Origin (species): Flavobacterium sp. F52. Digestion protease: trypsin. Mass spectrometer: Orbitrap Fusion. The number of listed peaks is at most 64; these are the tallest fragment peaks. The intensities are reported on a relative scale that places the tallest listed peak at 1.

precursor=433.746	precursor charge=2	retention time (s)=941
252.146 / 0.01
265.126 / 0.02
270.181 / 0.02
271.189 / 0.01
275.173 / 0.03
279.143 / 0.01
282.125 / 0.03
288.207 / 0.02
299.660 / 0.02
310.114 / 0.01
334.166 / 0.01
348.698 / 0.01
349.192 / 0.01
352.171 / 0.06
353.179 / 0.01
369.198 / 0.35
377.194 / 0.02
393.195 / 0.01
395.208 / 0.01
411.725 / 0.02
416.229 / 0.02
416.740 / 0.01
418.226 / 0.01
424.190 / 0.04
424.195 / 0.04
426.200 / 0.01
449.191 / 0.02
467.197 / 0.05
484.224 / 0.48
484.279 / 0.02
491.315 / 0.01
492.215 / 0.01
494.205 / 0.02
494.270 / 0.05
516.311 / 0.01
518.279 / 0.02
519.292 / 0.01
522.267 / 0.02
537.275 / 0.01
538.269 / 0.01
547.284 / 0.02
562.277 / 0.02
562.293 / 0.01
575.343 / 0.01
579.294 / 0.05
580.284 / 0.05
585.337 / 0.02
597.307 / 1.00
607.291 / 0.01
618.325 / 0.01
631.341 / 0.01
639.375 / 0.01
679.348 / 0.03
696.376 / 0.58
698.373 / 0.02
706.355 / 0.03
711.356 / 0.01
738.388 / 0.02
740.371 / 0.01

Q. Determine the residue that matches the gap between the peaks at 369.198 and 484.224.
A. Gap: 115.026 | Match: aspartate (D) | Residue mass: 115.027

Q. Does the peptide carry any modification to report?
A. No, nothing to report.

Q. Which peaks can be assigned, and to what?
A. 369.198 -> y3+; 484.224 -> y4+; 597.307 -> y5+; 696.376 -> y6+; 270.181 -> b3+; 352.171 -> y3-NH3+; 467.197 -> y4-NH3+; 579.294 -> y5-H2O+; 580.284 -> y5-NH3+; 679.348 -> y6-NH3+; 310.114 -> internal DGH

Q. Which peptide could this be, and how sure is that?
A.
- GLVLDGHR (99%)

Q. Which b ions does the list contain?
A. b3.